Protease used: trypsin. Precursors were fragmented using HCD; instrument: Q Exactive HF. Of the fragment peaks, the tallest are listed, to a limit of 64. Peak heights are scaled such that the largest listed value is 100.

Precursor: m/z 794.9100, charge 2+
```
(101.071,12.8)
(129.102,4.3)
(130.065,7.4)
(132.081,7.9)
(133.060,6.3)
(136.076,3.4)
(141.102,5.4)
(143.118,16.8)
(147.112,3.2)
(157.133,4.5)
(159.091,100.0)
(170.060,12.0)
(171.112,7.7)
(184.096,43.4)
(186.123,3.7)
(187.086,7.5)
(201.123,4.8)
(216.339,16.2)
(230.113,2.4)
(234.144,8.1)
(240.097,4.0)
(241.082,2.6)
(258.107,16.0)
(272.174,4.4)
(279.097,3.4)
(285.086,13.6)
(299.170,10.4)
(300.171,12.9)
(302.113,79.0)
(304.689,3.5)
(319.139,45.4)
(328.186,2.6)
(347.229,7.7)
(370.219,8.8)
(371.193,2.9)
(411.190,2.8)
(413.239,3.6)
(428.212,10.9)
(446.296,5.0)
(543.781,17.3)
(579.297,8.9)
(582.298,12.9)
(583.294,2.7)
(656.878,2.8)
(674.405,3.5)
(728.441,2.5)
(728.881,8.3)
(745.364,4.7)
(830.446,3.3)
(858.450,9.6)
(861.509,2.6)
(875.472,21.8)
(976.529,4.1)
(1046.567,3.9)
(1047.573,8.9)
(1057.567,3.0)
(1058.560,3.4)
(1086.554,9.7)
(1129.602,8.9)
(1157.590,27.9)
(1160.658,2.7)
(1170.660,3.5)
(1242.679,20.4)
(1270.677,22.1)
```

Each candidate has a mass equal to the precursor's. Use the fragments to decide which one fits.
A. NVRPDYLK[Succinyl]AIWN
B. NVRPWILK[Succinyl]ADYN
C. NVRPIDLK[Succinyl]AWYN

Answer: A
Matched ions (b and y): 12 for A, 3 for B and 3 for C.

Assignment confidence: 90%
Interpreted peaks: y1 = 133.060, y2 = 319.139, b3 = 370.219, b5 = 582.298, b6 = 745.364, b7 = 858.450, b8 = 1086.554, b8++ = 543.781, b9 = 1157.590, b9++ = 579.297, b10 = 1270.677, b11++ = 728.881, y2-NH3 = 302.113, a2 = 186.123, a7 = 830.446, a8 = 1058.560, a9 = 1129.602, a10 = 1242.679, int(IW-CO) = 272.174, int(DY) = 279.097, int(IW) = 300.171, int(LK[Succinyl]A) = 413.239, Imm-Y = 136.076, Imm-W = 159.091